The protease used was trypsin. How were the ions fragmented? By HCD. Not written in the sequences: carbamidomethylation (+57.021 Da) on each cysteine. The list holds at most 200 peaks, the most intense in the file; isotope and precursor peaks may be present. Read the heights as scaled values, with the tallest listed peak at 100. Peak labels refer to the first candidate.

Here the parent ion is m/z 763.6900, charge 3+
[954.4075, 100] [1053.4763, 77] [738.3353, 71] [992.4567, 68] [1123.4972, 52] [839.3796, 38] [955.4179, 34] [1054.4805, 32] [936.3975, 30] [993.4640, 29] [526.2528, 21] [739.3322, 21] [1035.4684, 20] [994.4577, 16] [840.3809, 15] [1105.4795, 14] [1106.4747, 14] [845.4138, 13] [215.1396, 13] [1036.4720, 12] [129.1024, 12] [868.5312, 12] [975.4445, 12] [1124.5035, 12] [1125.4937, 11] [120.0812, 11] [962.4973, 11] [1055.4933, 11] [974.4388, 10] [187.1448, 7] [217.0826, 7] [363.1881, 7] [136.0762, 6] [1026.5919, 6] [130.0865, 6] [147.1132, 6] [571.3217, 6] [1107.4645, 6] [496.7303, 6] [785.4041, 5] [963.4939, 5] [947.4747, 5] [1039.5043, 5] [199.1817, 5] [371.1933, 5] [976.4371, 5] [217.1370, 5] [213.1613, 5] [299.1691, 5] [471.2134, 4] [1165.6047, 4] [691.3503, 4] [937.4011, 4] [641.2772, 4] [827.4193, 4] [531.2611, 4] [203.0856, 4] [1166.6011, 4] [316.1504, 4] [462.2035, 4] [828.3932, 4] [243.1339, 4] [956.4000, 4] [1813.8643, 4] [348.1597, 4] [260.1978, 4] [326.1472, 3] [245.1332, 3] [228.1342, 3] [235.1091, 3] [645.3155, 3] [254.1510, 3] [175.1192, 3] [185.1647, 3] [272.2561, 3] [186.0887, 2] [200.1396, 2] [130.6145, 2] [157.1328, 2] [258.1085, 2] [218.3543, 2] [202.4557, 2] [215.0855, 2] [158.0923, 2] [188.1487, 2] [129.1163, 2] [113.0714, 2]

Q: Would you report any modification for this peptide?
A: Yes. To report: oxidation on M9.

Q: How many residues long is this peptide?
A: Number of residues: 20.

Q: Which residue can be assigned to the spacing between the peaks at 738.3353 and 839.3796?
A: Gap of 101.0443 observed, consistent with residue mass 101.0477 for threonine (T).

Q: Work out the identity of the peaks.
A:
y1-H2O: 129.1024
y1-NH3: 130.0865
Imm-Y: 136.0762
y1: 147.1132
internal LV-CO: 185.1647
a2: 187.1448
a2 M+1: 188.1487
internal LV: 213.1613
b2: 215.1396
internal DT: 217.0826
internal ML-CO: 217.1370
internal ML: 245.1332
b3-H2O: 254.1510
internal VDT: 316.1504
internal SLM[Oxidation]: 348.1597
y3: 363.1881
internal NSLM[Oxidation]: 462.2035
y4: 526.2528
b5: 531.2611
y5: 641.2772
y6: 738.3353
y6 M+1: 739.3322
b8-NH3: 828.3932
y7: 839.3796
y7 M+1: 840.3809
b8: 845.4138
y8-H2O: 936.3975
y8-H2O M+1: 937.4011
y8: 954.4075
y8 M+1: 955.4179
b9-H2O: 974.4388
b9-H2O M+1: 975.4445
b9: 992.4567
b9 M+1: 993.4640
y9-H2O: 1035.4684
y9-H2O M+1: 1036.4720
y9: 1053.4763
y9 M+1: 1054.4805
b10-H2O: 1105.4795
b10-H2O M+1: 1106.4747
b10: 1123.4972
b10 M+1: 1124.5035

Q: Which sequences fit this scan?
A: LTGMQNSLM[Oxidation]MLVDTPDYSEK, very strong

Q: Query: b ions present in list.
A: b2, b5, b8, b9 and b10.

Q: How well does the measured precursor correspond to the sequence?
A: The calculated m/z is 763.6864, so the error is +4.7 ppm.

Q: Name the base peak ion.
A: Identity of m/z 954.4075: y8 - the last 8 residues (DTPDYSEK), charge 1+.